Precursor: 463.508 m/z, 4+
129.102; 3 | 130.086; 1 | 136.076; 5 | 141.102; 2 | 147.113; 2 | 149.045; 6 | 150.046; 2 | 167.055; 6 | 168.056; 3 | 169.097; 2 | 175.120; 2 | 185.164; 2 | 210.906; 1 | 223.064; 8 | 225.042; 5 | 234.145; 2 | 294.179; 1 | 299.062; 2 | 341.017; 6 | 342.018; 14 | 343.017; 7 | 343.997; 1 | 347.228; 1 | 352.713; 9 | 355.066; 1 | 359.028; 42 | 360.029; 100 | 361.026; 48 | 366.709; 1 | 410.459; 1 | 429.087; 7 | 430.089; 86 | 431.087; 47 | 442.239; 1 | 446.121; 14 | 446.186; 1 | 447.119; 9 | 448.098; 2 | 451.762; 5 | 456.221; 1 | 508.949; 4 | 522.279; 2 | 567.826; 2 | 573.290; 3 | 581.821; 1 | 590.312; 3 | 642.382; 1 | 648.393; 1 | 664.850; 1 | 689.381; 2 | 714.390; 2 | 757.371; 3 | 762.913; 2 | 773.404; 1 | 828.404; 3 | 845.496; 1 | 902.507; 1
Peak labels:
y1: 147.113
y2: 234.145
y3: 347.228
y5: 590.312
y6: 689.381
b4: 522.279
b6++: 366.709
b7: 845.496
b8++: 451.762
b10++: 581.821
y1-H2O: 129.102
y1-NH3: 130.086
y5-NH3: 573.290
Y immonium: 136.076
Peptide call: VREHPILGPYVQDLSK
Est. probability: 0.90
PTMs: none | Formula: C84H135N23O24 | Cleavages seen: 9 of 15 | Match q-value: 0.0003 | Protein match: Kinesin-like protein KIF1C (Kif1c, O35071) | Location: 168-183 | Organism: Mus musculus | Precursor neutral mass: 1850.003 Da | Residues whose order the peaks leave open: V1-H4, P5-I6, P9-Y10, Q12-D13

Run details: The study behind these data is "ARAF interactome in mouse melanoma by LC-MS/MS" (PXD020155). The biological source of the sample is Mus musculus. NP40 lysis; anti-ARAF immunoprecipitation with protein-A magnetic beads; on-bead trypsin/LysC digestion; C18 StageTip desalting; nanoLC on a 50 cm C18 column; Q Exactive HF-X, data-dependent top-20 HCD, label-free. Conditions of this sample: strain: NRAS-mutated mouse melanoma cells; material: cultured melanoma cells; medium: HAM F-12 with 10% fetal bovine serum; extract: anti-ARAF immunoprecipitation, on-bead tryptic digest. For digestion, trypsin was used. Fragmentation by HCD; spectra measured on Q Exactive HF-X.